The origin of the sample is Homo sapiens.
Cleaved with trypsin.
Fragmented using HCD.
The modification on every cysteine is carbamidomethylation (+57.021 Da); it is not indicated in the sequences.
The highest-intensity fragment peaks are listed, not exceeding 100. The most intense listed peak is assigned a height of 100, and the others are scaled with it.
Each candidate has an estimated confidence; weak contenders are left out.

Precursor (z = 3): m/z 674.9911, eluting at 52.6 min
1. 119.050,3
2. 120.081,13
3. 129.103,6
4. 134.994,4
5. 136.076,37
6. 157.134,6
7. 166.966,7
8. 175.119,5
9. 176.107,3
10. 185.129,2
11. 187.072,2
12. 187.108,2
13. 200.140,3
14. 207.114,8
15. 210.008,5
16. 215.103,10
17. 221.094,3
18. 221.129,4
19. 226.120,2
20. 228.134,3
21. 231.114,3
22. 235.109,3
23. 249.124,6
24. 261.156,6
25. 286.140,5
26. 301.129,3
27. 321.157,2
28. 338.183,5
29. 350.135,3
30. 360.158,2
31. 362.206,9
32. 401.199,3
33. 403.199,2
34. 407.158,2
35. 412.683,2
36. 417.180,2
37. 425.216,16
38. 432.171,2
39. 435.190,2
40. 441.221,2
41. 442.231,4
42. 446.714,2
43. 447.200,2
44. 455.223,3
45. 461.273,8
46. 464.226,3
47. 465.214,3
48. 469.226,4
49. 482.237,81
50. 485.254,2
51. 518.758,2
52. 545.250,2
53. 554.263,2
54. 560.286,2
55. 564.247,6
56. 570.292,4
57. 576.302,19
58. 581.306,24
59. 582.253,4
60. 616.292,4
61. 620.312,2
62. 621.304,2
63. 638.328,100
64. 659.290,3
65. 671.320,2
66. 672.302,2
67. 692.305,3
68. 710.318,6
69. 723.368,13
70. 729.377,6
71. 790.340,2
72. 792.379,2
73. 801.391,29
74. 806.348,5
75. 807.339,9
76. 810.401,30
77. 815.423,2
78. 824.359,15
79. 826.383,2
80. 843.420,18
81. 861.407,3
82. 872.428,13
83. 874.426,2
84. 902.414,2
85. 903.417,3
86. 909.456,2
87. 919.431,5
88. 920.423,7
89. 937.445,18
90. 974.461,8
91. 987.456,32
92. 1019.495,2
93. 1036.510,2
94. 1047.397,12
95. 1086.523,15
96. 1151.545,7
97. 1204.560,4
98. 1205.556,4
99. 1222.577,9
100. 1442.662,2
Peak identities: 175.12 (y1 +R), 338.18 (y2 +Y), 425.22 (y3 +S), 482.24 (y4 +G), 581.31 (y5 +V), 638.33 (y6 +G), 801.39 (y7 +Y), 401.20 (y7++), 872.43 (y8 +A), 987.46 (y9 +D), 1086.52 (y10 +V), 249.12 (b2 +FT), 435.19 (b4 +EG), 582.25 (b5 +F), 710.32 (b6 +Q), 824.36 (b7 +N), 937.45 (b8 +I), 1036.51 (b9 +V), 1151.55 (b10 +D), 1222.58 (b11 +A), 1442.66 (b13 +YG), 321.16 (y2-NH3), 464.23 (y4-H2O), 465.21 (y4-NH3), 620.31 (y6-H2O), 621.30 (y6-NH3), 231.11 (b2-H2O), 360.16 (b3-H2O), 417.18 (b4-H2O), 564.25 (b5-H2O), 692.31 (b6-H2O), 806.35 (b7-H2O), 807.34 (b7-NH3), 919.43 (b8-H2O), 920.42 (b8-NH3), 1019.50 (b9-NH3), 1204.56 (b11-H2O), 1205.56 (b11-NH3), 221.13 (a2), 554.26 (a5), 187.07 (internal-EG), 187.11 (internal-VD-CO), 200.14 (internal-NI-CO), 207.11 (internal-AY-CO), 215.10 (internal-VD), 221.09 (internal-YG), 228.13 (internal-NI), 235.11 (internal-AY), 286.14 (internal-VDA), 350.14 (internal-DAY), 407.16 (internal-DAYG), 442.23 (internal-NIVD), 447.20 (internal-GFQN), 120.08 (imm. F), 136.08 (imm. Y)
Putative peptide: FTEGFQNIVDAYGVGSYR - 99%
Mods: none; Formula: C92H131N23O29; Calculated mass: 2021.9483 Da; Precursor mass error: +1.6 ppm; Intensity explained: 71%; Bonds covered: 15 of 17; Precursor neutral mass: 2021.951 Da